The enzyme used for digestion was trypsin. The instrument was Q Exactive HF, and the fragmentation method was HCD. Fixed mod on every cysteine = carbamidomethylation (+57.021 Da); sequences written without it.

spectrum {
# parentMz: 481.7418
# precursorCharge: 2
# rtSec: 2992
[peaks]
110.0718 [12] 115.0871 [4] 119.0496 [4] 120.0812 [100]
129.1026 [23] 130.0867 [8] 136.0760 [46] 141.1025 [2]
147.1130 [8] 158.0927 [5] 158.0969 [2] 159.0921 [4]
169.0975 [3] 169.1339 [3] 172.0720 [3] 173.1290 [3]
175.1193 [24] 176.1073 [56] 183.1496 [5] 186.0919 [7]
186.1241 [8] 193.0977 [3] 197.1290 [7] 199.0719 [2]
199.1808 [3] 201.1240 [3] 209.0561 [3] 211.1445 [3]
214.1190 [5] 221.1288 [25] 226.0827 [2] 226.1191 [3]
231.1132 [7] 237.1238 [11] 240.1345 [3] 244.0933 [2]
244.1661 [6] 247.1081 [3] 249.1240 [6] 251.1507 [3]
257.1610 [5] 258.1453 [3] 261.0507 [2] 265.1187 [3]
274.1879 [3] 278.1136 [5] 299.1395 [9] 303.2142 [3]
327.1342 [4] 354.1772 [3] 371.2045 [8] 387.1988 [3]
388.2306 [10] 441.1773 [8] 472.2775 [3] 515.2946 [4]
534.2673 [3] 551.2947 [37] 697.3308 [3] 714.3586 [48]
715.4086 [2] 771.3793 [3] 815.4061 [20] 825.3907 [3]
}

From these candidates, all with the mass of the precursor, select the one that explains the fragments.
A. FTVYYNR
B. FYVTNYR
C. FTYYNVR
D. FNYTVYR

FTYYNVR, labeled C.

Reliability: secure
Interpreted peaks: imm(F) at 120.0812, y5 at 714.3586, imm(Y) at 136.0760, y4 at 551.2947, a2 at 221.1288, y1 at 175.1193, y6 at 815.4061, internal-TY-CO at 237.1238, y3 at 388.2306, internal-YY-CO at 299.1395, y3-NH3 at 371.2045, internal-NV-CO at 186.1241, internal-YYN at 441.1773, b2-H2O at 231.1132, b2 at 249.1240, internal-YN at 278.1136, y1-NH3 at 158.0927, y2-NH3 at 257.1610, internal-NV at 214.1190, internal-YY at 327.1342, y2 at 274.1879, internal-TY-H2O at 247.1081, y4-NH3 at 534.2673, y5-NH3 at 697.3308, internal-TY at 265.1187